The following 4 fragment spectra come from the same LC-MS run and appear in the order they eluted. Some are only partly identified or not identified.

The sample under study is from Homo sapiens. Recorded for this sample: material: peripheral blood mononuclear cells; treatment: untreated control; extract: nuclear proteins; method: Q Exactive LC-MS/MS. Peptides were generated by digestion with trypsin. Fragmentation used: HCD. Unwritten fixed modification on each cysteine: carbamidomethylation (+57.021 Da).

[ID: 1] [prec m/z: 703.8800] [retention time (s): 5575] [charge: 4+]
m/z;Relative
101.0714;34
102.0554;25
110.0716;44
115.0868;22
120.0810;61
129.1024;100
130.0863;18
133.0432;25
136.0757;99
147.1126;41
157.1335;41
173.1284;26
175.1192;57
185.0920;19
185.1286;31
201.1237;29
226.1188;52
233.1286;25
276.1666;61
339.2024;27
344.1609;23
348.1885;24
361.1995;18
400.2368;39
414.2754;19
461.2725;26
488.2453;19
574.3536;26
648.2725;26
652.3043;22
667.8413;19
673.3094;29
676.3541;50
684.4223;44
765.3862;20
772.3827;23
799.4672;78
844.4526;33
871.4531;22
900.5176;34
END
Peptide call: IAESNHIKLSGSNPYTTVTPQIINSK (0.90)
Share of listed intensity explained: 63%
Marked peaks: y1-H2O 129.1024, Y immonium 136.0757, y7 799.4672, int(PQ) 226.1188, b13²⁺ 676.3541, H immonium 110.0716, a2 157.1335, y1 147.1126, y7²⁺ 400.2368, Q immonium 101.0714, y8 900.5176, b2 185.1286, int(LS) 201.1237, int(PQI) 339.2024, y4 461.2725, y5 574.3536, int(LS-CO) 173.1284, E immonium 102.0554, y3 348.1885, b6 652.3043, b7 765.3862, b13-NH3²⁺ 667.8413, y1-NH3 130.0863
Probably co-isolated: HFIM(+15.99)QVVCEATQCPDTR, 3+, precursor 703.32. Ions: y1 175.1192, y2 276.1666, y4 488.2453, y5 648.2725, b5 673.3094, b6 772.3827, b7 871.4531

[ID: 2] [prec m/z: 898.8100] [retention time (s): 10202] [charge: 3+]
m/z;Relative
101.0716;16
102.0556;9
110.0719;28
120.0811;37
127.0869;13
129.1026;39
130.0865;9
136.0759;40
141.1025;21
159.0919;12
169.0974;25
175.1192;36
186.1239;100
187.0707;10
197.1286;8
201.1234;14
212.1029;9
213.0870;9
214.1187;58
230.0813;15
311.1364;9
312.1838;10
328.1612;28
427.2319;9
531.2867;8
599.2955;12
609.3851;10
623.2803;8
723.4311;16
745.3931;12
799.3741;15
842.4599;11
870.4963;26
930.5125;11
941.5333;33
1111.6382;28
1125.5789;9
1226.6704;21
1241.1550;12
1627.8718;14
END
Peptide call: NVNVQNFHISWKDGLAFNALIHR at M+1 (0.90)
Share of listed intensity explained: 65%
Marked peaks: a2 186.1239, b2 214.1187, F immonium 120.0811, y1 175.1192, y8 941.5333, y10 1111.6382, H immonium 110.0719, b3 328.1612, y7 870.4963, y11 1226.6704, y6 723.4311, Q immonium 101.0716, b7-NH3 799.3741, int(IS) 201.1234, y14 1627.8718, W immonium 159.0919, y16-H2O²⁺ 930.5125, y5 609.3851, b4 427.2319, b3-NH3 311.1364, y19-NH3²⁺ 1125.5789

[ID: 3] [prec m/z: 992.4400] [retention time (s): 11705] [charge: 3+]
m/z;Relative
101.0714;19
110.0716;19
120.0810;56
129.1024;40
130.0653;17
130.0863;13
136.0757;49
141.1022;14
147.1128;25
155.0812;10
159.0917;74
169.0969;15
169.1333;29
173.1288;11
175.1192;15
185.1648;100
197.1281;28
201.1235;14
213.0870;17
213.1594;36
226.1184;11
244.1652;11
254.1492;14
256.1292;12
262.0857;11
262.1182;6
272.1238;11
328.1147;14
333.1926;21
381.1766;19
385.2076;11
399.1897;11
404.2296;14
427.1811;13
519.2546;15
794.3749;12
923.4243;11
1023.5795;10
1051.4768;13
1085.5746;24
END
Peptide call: IVGDWTEGLFN(+0.98)ACGCDKQEFQDAWK (0.45) or IVGDWTEGLFNACGCDKQEFQDAWK at M+1 (0.40)
Marked peaks, assuming the first: a2 185.1648, W immonium 159.0917, F immonium 120.0810, y1-H2O 129.1024, b2 213.1594, y1 147.1128, y2 333.1926, Q immonium 101.0714, y4 519.2546, y3 404.2296, y1-NH3 130.0863, y8 1051.4768, y6 794.3749, y7 923.4243, b4 385.2076, int(VGD) 272.1238

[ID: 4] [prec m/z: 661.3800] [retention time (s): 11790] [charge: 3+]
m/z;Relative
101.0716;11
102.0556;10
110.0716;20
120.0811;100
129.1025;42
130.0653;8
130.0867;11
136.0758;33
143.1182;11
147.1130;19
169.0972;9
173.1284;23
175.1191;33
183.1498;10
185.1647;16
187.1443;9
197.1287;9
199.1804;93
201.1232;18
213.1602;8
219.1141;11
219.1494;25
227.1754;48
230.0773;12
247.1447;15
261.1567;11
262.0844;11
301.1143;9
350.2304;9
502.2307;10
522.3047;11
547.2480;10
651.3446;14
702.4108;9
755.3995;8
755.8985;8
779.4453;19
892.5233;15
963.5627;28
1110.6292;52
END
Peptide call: IIVFADNVFALKEYAIR (0.90)
Share of listed intensity explained: 69%
Marked peaks: F immonium 120.0811, a2 199.1804, y9 1110.6292, b2 227.1754, y1 175.1191, Y immonium 136.0758, y8 963.5627, int(VF-CO) 219.1494, y6 779.4453, int(IV-CO) 185.1647, y7 892.5233, int(VF) 247.1447, y5 651.3446, int(DN) 230.0773, y4 522.3047, int(FA) 219.1141, E immonium 102.0556, int(ADN) 301.1143, y13²⁺ iso1 755.8985, int(IV) 213.1602, y13²⁺ 755.3995